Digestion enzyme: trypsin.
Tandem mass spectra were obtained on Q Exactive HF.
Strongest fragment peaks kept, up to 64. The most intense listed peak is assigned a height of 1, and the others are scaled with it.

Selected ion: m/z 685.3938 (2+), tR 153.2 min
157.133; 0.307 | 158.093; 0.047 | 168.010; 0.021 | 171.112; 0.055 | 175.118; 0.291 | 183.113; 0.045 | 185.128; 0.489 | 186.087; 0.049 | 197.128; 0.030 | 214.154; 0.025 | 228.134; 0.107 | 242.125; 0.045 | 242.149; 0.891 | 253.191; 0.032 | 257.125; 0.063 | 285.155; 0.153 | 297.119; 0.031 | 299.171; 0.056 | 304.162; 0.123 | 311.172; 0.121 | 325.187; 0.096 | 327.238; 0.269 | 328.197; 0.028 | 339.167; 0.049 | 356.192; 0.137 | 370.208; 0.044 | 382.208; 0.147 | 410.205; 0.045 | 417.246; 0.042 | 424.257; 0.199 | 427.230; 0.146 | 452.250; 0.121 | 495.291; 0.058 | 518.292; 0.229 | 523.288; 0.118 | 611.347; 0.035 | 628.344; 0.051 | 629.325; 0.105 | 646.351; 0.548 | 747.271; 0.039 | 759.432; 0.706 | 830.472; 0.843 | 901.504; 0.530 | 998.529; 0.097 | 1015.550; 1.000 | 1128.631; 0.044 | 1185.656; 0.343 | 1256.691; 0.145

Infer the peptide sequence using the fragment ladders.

The neutral mass of the precursor (m/z 685.3938, 2+) is 1368.773 Da.

We read the y series from the C-terminus, starting from water plus a proton (19.018):
y1 175.118: +156.100 = R
y2 304.162: +129.044 = E
y3 417.246: +113.084 = L/I
y4 518.292: +101.046 = T
y5 646.351: +128.059 = Q
y6 759.432: +113.081 = L/I
y7 830.472: +71.040 = A
y8 901.504: +71.032 = A
y9 1015.550: +114.046 = N
y10 1128.631: +113.081 = L/I
y11 1185.656: +57.025 = G
y12 1256.691: +71.035 = A
Taking the last y ion from MH+ leaves 113.09 = L/I

The b-ion series, read from the N-terminus, with a start of 1.007 (one proton):
b2 185.128: +184.121 = possibly A + L/I (order not shown)
b3 242.149: +57.021 = G
b? 611.347: +369.198 = a gap (residues unknown)

The assignment is LAGLNAAIQTIER, and calculation gives its mass as 1368.773 Da. The ladders do not distinguish L from I.

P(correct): 99%
Ions assigned: 1015.550 = y(9), 242.149 = b(3), 830.472 = y(7), 759.432 = y(6), 646.351 = y(5), 901.504 = y(8), 185.128 = b(2), 1185.656 = y(11), 157.133 = a(2), 175.118 = y(1), 518.292 = y(4), 285.155 = int(GLN), 1256.691 = y(12), 356.192 = int(AGLN), 304.162 = y(2), 452.250 = b(5)-NH3, 523.288 = b(6)-NH3, 228.134 = int(LN), 629.325 = y(5)-NH3, 998.529 = y(9)-NH3, 257.125 = int(NAA), 299.171 = int(LNA), 171.112 = int(GL), 628.344 = y(5)-H2O, 186.087 = int(NA), 158.093 = y(1)-NH3, 1128.631 = y(10), 370.208 = int(LNAA), 417.246 = y(3), 611.347 = b(7), 214.154 = a(3)